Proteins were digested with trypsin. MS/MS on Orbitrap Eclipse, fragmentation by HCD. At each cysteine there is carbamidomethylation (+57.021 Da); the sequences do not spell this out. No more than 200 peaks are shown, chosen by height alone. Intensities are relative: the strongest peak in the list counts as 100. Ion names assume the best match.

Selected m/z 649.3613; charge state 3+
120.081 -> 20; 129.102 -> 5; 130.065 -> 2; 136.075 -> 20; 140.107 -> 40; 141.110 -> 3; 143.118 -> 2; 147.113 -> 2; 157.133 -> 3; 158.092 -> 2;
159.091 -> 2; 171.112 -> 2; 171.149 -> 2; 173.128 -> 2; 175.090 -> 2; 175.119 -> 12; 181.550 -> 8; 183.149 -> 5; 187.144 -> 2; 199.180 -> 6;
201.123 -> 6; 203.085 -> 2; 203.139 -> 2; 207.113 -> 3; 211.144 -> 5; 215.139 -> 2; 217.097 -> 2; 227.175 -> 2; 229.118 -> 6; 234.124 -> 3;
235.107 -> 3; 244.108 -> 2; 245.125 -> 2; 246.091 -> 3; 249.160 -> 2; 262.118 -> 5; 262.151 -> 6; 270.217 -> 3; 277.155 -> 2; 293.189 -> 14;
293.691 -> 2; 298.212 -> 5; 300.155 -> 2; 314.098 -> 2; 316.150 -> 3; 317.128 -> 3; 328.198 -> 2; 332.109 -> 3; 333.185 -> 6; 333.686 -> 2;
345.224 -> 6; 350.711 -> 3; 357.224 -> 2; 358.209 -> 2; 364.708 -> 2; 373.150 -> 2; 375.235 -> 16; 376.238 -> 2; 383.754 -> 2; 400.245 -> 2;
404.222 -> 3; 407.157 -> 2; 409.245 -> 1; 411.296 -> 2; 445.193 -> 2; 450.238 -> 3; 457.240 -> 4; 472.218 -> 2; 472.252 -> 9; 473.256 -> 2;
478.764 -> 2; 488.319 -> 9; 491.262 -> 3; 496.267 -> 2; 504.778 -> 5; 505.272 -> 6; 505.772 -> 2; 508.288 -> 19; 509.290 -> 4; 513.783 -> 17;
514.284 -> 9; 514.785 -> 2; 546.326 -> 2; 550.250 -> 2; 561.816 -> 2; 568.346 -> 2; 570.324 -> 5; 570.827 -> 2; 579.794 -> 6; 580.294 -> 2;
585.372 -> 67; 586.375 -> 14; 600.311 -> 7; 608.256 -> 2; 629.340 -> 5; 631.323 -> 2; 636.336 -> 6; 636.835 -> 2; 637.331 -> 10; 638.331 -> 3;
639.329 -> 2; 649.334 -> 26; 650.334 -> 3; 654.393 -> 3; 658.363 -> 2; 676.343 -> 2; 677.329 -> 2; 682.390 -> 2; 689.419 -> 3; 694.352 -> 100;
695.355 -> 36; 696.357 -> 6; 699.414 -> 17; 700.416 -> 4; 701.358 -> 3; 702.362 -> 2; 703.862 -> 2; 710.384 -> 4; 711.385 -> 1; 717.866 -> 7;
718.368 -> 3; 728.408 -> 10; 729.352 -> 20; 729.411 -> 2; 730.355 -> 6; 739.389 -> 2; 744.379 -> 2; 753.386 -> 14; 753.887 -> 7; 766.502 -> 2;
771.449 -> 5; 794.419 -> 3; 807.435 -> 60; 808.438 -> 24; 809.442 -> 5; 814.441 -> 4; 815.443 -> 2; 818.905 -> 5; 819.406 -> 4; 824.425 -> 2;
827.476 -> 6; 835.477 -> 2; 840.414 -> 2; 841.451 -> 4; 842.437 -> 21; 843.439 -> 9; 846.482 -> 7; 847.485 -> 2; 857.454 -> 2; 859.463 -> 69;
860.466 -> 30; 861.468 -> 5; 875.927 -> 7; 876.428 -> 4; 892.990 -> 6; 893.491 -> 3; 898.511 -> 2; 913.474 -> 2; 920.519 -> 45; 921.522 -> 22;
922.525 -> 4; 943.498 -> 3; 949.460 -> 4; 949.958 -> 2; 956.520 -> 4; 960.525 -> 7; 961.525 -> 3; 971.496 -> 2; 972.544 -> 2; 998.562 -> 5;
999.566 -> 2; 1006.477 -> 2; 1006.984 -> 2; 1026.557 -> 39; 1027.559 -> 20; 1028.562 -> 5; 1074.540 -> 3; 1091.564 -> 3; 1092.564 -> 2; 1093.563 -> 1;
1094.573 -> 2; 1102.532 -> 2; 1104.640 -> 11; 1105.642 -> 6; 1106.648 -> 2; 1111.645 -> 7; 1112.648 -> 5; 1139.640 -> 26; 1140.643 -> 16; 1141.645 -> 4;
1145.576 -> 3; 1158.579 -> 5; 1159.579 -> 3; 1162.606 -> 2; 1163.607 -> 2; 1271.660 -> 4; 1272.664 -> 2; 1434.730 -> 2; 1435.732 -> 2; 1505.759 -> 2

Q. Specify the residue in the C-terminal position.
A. Arginine, symbol R.

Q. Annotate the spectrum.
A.
- 694.352: y6
- 807.435: y7
- 920.519: y8
- 1026.557: b8
- 695.355: y6 13C
- 1139.640: b9
- 808.438: y7 13C
- 921.522: y8 13C
- 842.437: b7
- 1027.559: b8 13C
- 136.075: Imm-Y
- 729.352: b6
- 508.288: y4
- 513.783: b8++
- 1140.643: b9 13C
- 175.119: y1
- 1104.640: y9
- 637.331: y5
- 472.252: b4
- 514.284: b8++ 13C
- 843.439: b7 13C
- 1111.645: a9
- 600.311: b5
- 1105.642: y9 13C
- 730.355: b6 13C
- 201.123: internal LD-CO
- 229.118: internal LD
- 345.224: y3
- 199.180: internal LI-CO
- 505.272: b8-NH3++
- 696.357: y6 13C2
- 570.324: b9++
- 1112.648: a9 13C
- 298.212: internal LK[+56.0262]
- 504.778: b8-H2O++
- 998.562: a8
- 1028.562: b8 13C2
- 809.442: y7 13C2
- 1141.645: b9 13C2
- 814.441: a7
- 922.525: y8 13C2
- 509.290: y4 13C
- 638.331: y5 13C
- 270.217: internal LK[+56.0262]-CO
- 491.262: y4-NH3
- 701.358: a6
- 404.222: y7++
- 328.198: y3-NH3
- 999.566: a8 13C
- 227.175: internal LI
- 473.256: b4 13C
- 570.827: b9++ 13C
- 514.785: b8++ 13C2
- 677.329: y6-NH3
- 676.343: y6-H2O
- 505.772: b8-NH3++ 13C
- 411.296: internal LK[+56.0262]L
- 824.425: b7-H2O
- 815.443: a7 13C
- 300.155: internal IGE
- 407.157: internal GEYG
- 158.092: y1-NH3
- 143.118: internal IG-CO
- 561.816: b9-NH3++
- 357.224: b3
- 702.362: a6 13C
- 1106.648: y9 13C2
- 171.112: internal IG
- 639.329: y5 13C2

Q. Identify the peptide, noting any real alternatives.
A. SRLDQELK[+56.0262]LIGEYGLR, probable, 90%

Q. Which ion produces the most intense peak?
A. At m/z 694.352 the ion is y6, which denotes the last 6 residues (GEYGLR), charge 1+.